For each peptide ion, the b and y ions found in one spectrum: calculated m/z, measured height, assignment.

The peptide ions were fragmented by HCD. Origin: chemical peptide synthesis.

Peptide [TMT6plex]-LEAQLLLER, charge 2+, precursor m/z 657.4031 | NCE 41
175.119 = 82 [y1], 304.162 = 9 [y2],
343.254 = 22 [b1], 417.246 = 7 [y3],
472.297 = 33 [b2], 530.330 = 7 [y4],
543.334 = 32 [b3], 671.393 = 100 [b4],
771.472 = 5 [y6], 784.477 = 62 [b5],
842.509 = 24 [y7], 897.561 = 24 [b6],
971.552 = 18 [y8], 1010.645 = 3 [b7]

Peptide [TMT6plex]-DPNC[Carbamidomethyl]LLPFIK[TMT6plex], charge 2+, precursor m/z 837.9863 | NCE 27
345.197 = 100 [b1], 376.276 = 44 [y1],
442.250 = 1 [b2], 489.360 = 12 [y2],
556.293 = 5 [b3], 636.428 = 3 [y3],
665.891 = 14 [y9^2], 716.323 = 8 [b4],
733.481 = 92 [y4], 846.565 = 14 [y5],
942.492 = 42 [b6], 959.649 = 4 [y6],
1119.680 = 2 [y7], 1186.613 = 3 [b8],
1299.697 = 5 [b9], 1330.775 = 14 [y9]

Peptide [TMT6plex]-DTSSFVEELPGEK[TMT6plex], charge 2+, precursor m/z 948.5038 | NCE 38
345.197 = 34 [b1], 376.276 = 32 [y1],
446.245 = 14 [b2], 533.277 = 16 [b3],
562.340 = 8 [y3], 620.309 = 31 [b4],
659.393 = 100 [y4], 767.377 = 35 [b5],
772.477 = 15 [y5], 866.446 = 23 [b6],
901.519 = 4 [y6], 995.488 = 31 [b7],
1030.562 = 5 [y7], 1124.531 = 35 [b8],
1129.630 = 3 [y8], 1237.615 = 9 [b9],
1276.699 = 2 [y9], 1363.731 = 1 [y10]

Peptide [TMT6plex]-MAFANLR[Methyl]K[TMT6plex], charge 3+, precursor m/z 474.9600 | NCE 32
330.242 = 7 [y3^2], 361.211 = 21 [b1],
376.276 = 100 [y1], 432.248 = 36 [b2],
496.316 = 14 [y6^2], 524.302 = 18 [b7^2],
531.835 = 46 [y7^2], 579.316 = 42 [b3],
650.353 = 45 [b4], 764.396 = 59 [b5],
877.480 = 7 [b6]

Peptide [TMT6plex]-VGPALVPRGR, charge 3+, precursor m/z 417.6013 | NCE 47
175.119 = 24 [y1], 232.140 = 20 [y2],
243.151 = 8 [y4^2], 292.685 = 3 [y5^2],
329.239 = 38 [b1], 349.227 = 2 [y6^2],
384.746 = 1 [y7^2], 386.260 = 100 [b2],
433.272 = 7 [y8^2], 461.783 = 8 [y9^2],
483.313 = 11 [b3], 485.294 = 13 [y4],
554.350 = 56 [b4], 584.363 = 4 [y5],
667.434 = 5 [b5], 697.447 = 2 [y6],
768.484 = 2 [y7], 922.558 = 1 [y9]

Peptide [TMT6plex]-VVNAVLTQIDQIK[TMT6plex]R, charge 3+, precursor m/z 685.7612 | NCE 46
175.119 = 36 [y1], 266.692 = 1 [y2^2],
323.234 = 2 [y3^2], 329.239 = 65 [b1],
387.263 = 30 [y4^2], 428.307 = 31 [b2],
444.777 = 1 [y5^2], 501.319 = 2 [y6^2],
532.377 = 6 [y2], 542.350 = 78 [b3],
565.348 = 2 [y7^2], 613.387 = 100 [b4],
615.872 = 5 [y8^2], 645.461 = 4 [y3],
672.414 = 5 [y9^2], 712.456 = 55 [b5],
721.948 = 1 [y10^2], 773.519 = 26 [y4],
814.488 = 4 [y12^2], 825.540 = 15 [b6],
864.022 = 1 [y13^2], 888.546 = 11 [y5],
926.587 = 5 [b7], 941.082 = 2 [b13^2],
1001.630 = 8 [y6], 1054.646 = 3 [b8],
1129.689 = 7 [y7], 1230.737 = 16 [y8],
1343.821 = 13 [y9], 1442.889 = 4 [y10],
1513.926 = 3 [y11], 1727.038 = 1 [y13]

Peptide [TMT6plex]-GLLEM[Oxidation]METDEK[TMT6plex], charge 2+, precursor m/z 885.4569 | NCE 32
287.192 = 22 [b1], 376.276 = 46 [y1],
400.276 = 50 [b2], 505.318 = 100 [y2],
513.360 = 41 [b3], 620.345 = 17 [y3],
642.402 = 58 [b4], 721.393 = 30 [y4],
789.438 = 8 [b5], 850.436 = 18 [y5],
920.478 = 5 [b6], 981.476 = 22 [y6],
1049.521 = 7 [b7], 1128.511 = 8 [y7],
1150.569 = 2 [b8], 1257.554 = 7 [y8],
1265.595 = 17 [b9], 1370.638 = 5 [y9],
1394.638 = 6 [b10]

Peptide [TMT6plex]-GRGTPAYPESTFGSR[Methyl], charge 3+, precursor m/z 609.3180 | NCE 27
189.135 = 13 [y1], 287.192 = 4 [b1],
301.185 = 10 [b4^2], 333.188 = 6 [y3],
385.230 = 20 [b6^2], 447.719 = 91 [y8^2],
466.761 = 100 [b7^2], 480.257 = 9 [y4],
515.288 = 8 [b8^2], 529.251 = 13 [y9^2],
579.809 = 40 [b9^2], 581.304 = 13 [y5],
623.325 = 14 [b10^2], 668.336 = 29 [y6],
747.383 = 11 [b12^2], 769.452 = 11 [b6],
770.381 = 93 [y14^2], 797.379 = 9 [y7],
819.410 = 16 [b14^2], 894.432 = 100 [y8],
932.515 = 28 [b7]